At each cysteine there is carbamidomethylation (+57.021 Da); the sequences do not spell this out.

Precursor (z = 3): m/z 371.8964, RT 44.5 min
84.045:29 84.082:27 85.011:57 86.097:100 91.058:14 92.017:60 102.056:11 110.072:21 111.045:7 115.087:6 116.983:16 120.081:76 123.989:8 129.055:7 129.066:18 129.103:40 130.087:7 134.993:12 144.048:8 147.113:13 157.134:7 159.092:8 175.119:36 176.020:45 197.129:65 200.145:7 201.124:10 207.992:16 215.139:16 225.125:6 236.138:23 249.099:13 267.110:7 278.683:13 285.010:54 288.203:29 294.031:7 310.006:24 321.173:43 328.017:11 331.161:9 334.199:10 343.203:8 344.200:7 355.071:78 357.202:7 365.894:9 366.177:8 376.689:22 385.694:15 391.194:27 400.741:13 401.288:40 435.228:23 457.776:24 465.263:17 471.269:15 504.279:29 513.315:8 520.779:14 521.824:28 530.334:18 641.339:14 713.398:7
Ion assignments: 86.097 [imm L/I], 401.288 [y3], 175.119 [y1], 288.203 [y2], 84.045 [imm E-H2O], 521.824 [y8(2+)], 84.082 [imm K-NH3], 457.776 [y7(2+)], 236.138 [b4(2+)], 530.334 [y4], 471.269 [b4], 102.056 [imm E], 365.894 [p-H2O(3+)], 513.315 [y8-NH3(2+)], 713.398 [b6], 357.202 [b6(2+)]
Proposed sequence: AKRDLEIIR (prob. 0.99)
Modifications: none | Theoretical neutral mass: 1112.6666 Da | Explained intensity: 29% | Protein: LYR motif-containing protein 4 (Lyrm4, Q8K215) | Location: 59-67 | Neutral mass: 1112.667 Da | Residues whose order the peaks leave open: R3-D4

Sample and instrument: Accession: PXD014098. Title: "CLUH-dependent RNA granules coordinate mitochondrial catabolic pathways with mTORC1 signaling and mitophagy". Organism(s): Mus musculus. The sample: material: primary hepatocytes; genotype: liver-specific Cluh knockout. The peptides result from digestion with trypsin. The mass spectrometer used was Q Exactive, with HCD as the fragmentation method.